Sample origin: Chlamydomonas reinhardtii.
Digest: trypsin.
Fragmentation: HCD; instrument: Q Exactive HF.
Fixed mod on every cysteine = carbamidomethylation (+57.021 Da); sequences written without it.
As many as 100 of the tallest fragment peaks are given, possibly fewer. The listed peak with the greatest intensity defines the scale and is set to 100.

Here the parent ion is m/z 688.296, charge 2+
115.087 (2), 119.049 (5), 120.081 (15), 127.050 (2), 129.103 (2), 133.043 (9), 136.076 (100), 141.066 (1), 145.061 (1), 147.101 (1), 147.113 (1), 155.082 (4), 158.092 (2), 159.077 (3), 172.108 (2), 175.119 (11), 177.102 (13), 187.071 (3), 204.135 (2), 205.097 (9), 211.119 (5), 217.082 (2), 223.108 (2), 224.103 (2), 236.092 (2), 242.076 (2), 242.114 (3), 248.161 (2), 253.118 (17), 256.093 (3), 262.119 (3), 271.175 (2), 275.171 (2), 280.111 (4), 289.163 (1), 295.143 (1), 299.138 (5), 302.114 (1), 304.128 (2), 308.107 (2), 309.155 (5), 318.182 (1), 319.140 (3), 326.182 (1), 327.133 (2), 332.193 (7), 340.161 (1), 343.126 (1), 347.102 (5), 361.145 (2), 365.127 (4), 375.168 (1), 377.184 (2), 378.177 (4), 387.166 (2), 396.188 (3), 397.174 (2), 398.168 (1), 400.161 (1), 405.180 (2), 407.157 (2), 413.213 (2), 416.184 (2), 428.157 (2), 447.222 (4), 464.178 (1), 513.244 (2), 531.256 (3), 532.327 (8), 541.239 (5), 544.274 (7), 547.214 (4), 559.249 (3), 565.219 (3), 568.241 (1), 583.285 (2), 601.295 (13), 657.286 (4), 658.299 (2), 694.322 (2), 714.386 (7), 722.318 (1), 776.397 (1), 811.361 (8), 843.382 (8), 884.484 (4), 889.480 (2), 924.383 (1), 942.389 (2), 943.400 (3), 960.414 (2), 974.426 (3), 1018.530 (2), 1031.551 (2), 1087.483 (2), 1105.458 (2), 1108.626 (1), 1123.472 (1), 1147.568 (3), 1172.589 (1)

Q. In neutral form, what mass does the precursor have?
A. By the relation M = (m/z − 1.00728) × 2, M is 1374.577 Da.

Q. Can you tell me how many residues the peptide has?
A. Residue count: 14.

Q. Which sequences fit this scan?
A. GFGSDTPGPGSYYA
Match confidence: 99%
Alternative assignments: -

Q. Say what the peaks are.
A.
* 253.12 = y2
* 416.18 = y3
* 657.29 = y6
* 811.36 = y8
* 205.10 = b2
* 262.12 = b3
* 464.18 = b5
* 565.22 = b6
* 960.41 = b11
* 1123.47 = b12
* 398.17 = y3-H2O
* 547.21 = b6-H2O
* 942.39 = b11-H2O
* 1105.46 = b12-H2O
* 177.10 = a2
* 127.05 = internal-GS-H2O
* 145.06 = internal-GS
* 155.08 = internal-PG
* 217.08 = internal-DT
* 224.10 = internal-PGS-H2O
* 242.11 = internal-PGS
* 299.14 = internal-YY-CO
* 309.16 = internal-PGPG
* 327.13 = internal-YY
* 396.19 = internal-PGPGS
* 405.18 = internal-PGSY
* 407.16 = internal-FGSD
* 559.25 = internal-PGPGSY
* 568.24 = internal-PGSYY
* 120.08 = immonium F
* 136.08 = immonium Y
* 943.40 = b11-H2O M+1
Looks chimeric with: AREELEDMILR, charge 2, m/z 687.86; its peaks: y1 175.12, y4 532.33, y6 776.40, b7 843.38, y7 889.48, b8 974.43, y8 1018.53, y9 1147.57